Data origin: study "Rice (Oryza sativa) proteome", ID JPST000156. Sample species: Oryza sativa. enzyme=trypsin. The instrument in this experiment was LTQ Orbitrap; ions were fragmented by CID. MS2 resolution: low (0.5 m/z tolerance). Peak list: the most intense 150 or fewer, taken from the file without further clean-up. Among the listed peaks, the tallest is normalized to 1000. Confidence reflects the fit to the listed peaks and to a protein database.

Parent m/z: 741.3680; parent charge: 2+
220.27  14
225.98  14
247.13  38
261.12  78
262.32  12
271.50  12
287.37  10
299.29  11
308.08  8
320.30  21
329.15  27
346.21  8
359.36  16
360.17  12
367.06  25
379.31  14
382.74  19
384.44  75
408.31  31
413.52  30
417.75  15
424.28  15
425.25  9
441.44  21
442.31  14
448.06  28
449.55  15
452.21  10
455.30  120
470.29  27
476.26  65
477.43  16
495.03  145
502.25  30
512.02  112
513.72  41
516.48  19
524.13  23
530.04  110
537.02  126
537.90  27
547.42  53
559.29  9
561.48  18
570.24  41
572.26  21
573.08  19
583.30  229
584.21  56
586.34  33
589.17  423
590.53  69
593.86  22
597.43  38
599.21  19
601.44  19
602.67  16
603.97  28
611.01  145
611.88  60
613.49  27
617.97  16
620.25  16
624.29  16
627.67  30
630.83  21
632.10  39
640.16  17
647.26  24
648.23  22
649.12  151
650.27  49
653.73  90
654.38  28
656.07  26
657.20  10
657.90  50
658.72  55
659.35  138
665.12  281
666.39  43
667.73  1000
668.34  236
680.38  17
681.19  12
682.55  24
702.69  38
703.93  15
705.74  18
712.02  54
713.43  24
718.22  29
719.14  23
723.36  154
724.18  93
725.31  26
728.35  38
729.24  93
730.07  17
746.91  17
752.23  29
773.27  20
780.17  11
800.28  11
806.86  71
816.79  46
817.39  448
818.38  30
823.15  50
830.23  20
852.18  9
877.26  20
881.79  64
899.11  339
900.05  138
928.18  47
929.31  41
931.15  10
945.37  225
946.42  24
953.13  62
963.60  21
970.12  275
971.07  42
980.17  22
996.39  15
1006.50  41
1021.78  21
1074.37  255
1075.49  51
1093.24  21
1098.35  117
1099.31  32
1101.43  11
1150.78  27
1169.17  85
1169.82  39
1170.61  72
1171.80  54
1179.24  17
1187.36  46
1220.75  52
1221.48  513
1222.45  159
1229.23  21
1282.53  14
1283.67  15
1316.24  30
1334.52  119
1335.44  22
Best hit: AQLAQAYAQEFLE (0.99)
Modified residues: none; Molecular formula: C67H100N16O22; Backbone bonds with an ion: 9 of 12; Observed mass: 1480.721 Da; Peptide ends: one end was not made by the enzyme; Residues whose order the peaks leave open: A1-L3, Y7-A8
Peak labels: y2 (261.12), b4-NH3 (367.06), b5-NH3 (495.03), b5 (512.02), y4 (537.02), y4 iso1 (537.90), b6 (583.30), b6 iso1 (584.21), y5-H2O (647.26), y5 (665.12), b7-H2O (728.35), b7-NH3 (729.24), b7-NH3 iso1 (730.07), b8 (817.39), b8 iso1 (818.38), y7 (899.11), y7 iso1 (900.05), b9 (945.37), b9 iso1 (946.42), y8 (970.12), y8 iso1 (971.07), b10 (1074.37), b10 iso1 (1075.49), y9 (1098.35), y9 iso1 (1099.31), y10 (1169.17), b11 (1221.48), b11 iso1 (1222.45), b12 (1334.52), b12 iso1 (1335.44)